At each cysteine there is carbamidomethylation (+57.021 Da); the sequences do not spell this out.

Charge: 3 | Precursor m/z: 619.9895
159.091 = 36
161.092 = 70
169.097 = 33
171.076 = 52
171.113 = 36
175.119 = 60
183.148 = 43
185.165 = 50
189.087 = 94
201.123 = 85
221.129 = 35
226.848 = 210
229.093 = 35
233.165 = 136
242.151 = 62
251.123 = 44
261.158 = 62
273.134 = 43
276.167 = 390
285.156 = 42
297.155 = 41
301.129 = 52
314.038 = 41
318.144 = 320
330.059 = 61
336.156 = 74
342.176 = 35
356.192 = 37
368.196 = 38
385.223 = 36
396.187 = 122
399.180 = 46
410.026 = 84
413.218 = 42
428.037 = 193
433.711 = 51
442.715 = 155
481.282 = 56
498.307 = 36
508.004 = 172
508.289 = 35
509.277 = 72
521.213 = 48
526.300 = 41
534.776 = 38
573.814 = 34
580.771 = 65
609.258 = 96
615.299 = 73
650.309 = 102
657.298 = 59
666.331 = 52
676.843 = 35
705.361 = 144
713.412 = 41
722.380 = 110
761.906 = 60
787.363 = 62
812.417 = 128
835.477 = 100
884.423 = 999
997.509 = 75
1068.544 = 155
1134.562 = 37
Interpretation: STFLGNGIAIPHGTTDTR - 99%
Modified residues: none
Molecular formula: C80H128N24O27
Calculated mass: 1856.9381 Da
Precursor mass error: +4.6 ppm
Intensity explained: 58%
Backbone bonds with an ion: 11 of 17
Species: Escherichia coli
Observed mass: 1856.947 Da
Identified fragments:
159.091 = 36 ?
161.092 = 70 a2
169.097 = 33 ?
171.076 = 52 b2-18
171.113 = 36 int. LG
175.119 = 60 y1
183.148 = 43 ?
185.165 = 50 ?
189.087 = 94 b2
201.123 = 85 ?
221.129 = 35 ?
226.848 = 210 ?
229.093 = 35 int. GNG
233.165 = 136 int. FL-28
242.151 = 62 int. GIA
251.123 = 44 ?
261.158 = 62 int. FL
273.134 = 43 ?
276.167 = 390 y2
285.156 = 42 int. LGN
297.155 = 41 ?
301.129 = 52 ?
314.038 = 41 ?
318.144 = 320 b3-18
330.059 = 61 ?
336.156 = 74 b3
342.176 = 35 int. LGNG
356.192 = 37 int. NGIA
368.196 = 38 ?
385.223 = 36 ?
396.187 = 122 ?
399.180 = 46 ?
410.026 = 84 ?
413.218 = 42 ?
428.037 = 193 ?
433.711 = 51 y8-18^2+
442.715 = 155 y8^2+
481.282 = 56 ?
498.307 = 36 ?
508.004 = 172 ?
508.289 = 35 ?
509.277 = 72 ?
521.213 = 48 ?
526.300 = 41 ?
534.776 = 38 y10^2+
573.814 = 34 ?
580.771 = 65 ?
609.258 = 96 int. PHGTTD
615.299 = 73 ?
650.309 = 102 y6
657.298 = 59 ?
666.331 = 52 ?
676.843 = 35 y13^2+
705.361 = 144 y14^2+
713.412 = 41 ?
722.380 = 110 ?
761.906 = 60 y15^2+
787.363 = 62 y7
812.417 = 128 ?
835.477 = 100 ?
884.423 = 999 y8
997.509 = 75 y9
1068.544 = 155 y10
1134.562 = 37 ?

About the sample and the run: Sample from Escherichia coli. Recorded for this sample: material: cells. The protease here was trypsin. Fragmentation was carried out by HCD.